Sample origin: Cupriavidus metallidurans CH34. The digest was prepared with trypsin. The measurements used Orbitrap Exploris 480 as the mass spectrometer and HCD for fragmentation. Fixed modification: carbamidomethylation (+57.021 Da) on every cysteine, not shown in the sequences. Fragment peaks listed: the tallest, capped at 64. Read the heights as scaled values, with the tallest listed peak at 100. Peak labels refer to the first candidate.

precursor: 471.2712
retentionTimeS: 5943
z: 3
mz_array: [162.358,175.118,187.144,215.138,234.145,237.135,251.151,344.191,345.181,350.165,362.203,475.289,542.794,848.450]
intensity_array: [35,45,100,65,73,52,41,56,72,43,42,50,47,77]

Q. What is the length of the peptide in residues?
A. The peptide is 12 residues long.

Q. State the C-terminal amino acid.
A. It is lysine (K).

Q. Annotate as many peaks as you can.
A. 187.144 -> a2 | 215.138 -> b2 | 234.145 -> y2 | 237.135 -> internal HV | 251.151 -> internal LH | 344.191 -> y3-H2O | 345.181 -> y3-NH3 | 362.203 -> y3 | 475.289 -> y4 | 542.794 -> y9^2+ | 848.450 -> y7

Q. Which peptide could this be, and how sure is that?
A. LTLHVMELIQSK (0.99)